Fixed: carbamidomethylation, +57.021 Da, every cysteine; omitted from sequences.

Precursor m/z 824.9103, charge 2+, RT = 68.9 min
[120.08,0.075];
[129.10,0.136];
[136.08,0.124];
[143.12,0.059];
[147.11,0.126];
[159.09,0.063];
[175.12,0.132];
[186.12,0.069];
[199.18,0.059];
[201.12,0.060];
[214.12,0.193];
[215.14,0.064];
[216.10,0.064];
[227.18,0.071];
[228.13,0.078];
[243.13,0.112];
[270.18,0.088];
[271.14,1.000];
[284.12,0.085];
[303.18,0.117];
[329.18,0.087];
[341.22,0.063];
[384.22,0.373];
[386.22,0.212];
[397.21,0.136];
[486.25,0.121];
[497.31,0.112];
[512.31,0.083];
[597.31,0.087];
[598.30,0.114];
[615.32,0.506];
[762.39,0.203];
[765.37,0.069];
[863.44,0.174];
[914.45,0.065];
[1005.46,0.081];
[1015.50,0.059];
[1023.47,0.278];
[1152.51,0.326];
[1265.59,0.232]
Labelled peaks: y1 = 175.12 | y3 = 303.18 | y6 = 615.32 | y7 = 762.39 | y8 = 863.44 | y9 = 1023.47 | y10 = 1152.51 | y11 = 1265.59 | b2 = 214.12 | b3 = 271.14 | b4 = 384.22 | b5 = 497.31 | y4-H2O = 386.22 | y6-H2O = 597.31 | y6-NH3 = 598.30 | y9-H2O = 1005.46 | a2 = 186.12 | int LL-CO = 199.18 | int LE-CO = 215.14 | int NT = 216.10 | int LL = 227.18 | int LE = 243.13 | int VGL = 270.18 | imm(F) = 120.08
Proposed peptide: [+43.0058]-AVGLLECTFPNTGAR - almost certain, 99%
Mods: carbamylation on the N-terminus
Monoisotopic mass: 1647.8039 Da
Bond coverage: 10 of 14
Protein match: Protein transport protein Sec23A (SEC23A, Q15436)
Species: Homo sapiens

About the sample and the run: Biological source: Homo sapiens. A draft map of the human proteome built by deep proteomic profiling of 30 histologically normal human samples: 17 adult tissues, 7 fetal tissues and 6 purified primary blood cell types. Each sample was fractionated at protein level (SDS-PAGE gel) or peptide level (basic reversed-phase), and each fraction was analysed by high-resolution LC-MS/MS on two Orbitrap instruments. Sample details: clinical group: histologically normal; time: adult; material: CD4+ T cells; extract: basic reversed-phase peptide fractionation; method: basic reversed-phase fractionation, LTQ Orbitrap Elite; fraction: 16. Fragmentation = HCD.